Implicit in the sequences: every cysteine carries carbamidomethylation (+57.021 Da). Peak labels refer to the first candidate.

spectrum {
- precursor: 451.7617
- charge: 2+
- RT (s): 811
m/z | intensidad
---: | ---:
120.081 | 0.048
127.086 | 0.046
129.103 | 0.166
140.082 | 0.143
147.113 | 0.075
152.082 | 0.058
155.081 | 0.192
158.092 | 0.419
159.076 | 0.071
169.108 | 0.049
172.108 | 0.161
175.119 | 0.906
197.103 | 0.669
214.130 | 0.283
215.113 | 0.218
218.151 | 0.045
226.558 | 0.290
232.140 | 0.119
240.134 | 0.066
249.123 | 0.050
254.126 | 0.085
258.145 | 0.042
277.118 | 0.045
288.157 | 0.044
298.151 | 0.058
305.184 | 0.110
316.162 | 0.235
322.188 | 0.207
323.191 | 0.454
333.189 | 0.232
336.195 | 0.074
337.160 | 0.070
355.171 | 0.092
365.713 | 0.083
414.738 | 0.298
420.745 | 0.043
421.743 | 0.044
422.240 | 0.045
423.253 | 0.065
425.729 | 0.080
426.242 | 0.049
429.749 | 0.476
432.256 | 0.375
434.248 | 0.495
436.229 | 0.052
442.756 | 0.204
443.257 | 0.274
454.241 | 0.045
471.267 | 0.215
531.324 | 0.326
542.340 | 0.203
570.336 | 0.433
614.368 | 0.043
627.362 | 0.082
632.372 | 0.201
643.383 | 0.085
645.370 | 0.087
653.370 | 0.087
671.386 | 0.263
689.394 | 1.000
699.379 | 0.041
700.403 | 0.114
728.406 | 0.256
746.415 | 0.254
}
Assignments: 175.119 [y1] | 232.140 [y2] | 323.191 [y6^2] | 258.145 [b2] | 671.386 [b6] | 336.195 [b6^2] | 728.406 [b7] | 158.092 [y1-17] | 214.130 [y2-18] | 215.113 [y2-17] | 471.267 [y5-18] | 240.134 [b2-18] | 653.370 [b6-18] | 442.756 [prec-18^2]
Likeliest peptide: KERVSAGR
Estimated confidence: medium

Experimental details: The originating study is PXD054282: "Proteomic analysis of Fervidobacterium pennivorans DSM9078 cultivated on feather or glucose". Organism: Fervidobacterium pennivorans DSM 9078. Sample conditions: strain: DSM 9078; genome: CP003260. Proteolysis: trypsin. Instrument used: Orbitrap Exploris 480.